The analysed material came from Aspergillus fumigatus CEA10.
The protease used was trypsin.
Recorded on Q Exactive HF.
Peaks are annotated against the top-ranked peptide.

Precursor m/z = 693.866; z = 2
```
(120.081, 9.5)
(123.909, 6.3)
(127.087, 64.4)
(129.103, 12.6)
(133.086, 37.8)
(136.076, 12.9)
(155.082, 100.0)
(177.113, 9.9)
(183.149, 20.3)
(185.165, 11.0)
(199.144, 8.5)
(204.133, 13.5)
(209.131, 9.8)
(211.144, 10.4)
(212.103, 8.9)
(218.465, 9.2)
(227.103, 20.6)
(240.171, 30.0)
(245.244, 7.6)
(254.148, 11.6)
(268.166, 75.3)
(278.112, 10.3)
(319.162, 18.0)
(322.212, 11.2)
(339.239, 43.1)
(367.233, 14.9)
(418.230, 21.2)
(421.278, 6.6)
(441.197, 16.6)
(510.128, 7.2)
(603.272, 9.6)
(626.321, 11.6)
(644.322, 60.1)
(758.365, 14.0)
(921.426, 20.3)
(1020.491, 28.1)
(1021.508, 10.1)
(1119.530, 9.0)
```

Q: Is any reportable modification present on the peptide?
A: No modifications to list.

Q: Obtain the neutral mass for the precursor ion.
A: 1385.717 Da, from (m/z − 1.00728) × 2.

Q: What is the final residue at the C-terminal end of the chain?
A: K, lysine.

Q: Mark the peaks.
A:
a2	127.087
y1-H2O	129.103
Imm-Y	136.076
b2	155.082
internal PL-CO	183.149
internal VV	199.144
y2	204.133
internal PL	211.144
internal NP	212.103
internal PE	227.103
a3	240.171
b3	268.166
internal YN	278.112
y3	319.162
a4	339.239
b4	367.233
y4	418.230
internal PEVD	441.197
y6-H2O	626.321
y6	644.322
y7	758.365
y8	921.426
y9	1020.491

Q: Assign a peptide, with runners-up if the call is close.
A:
1) GPLVVYNPEVDGK | 99%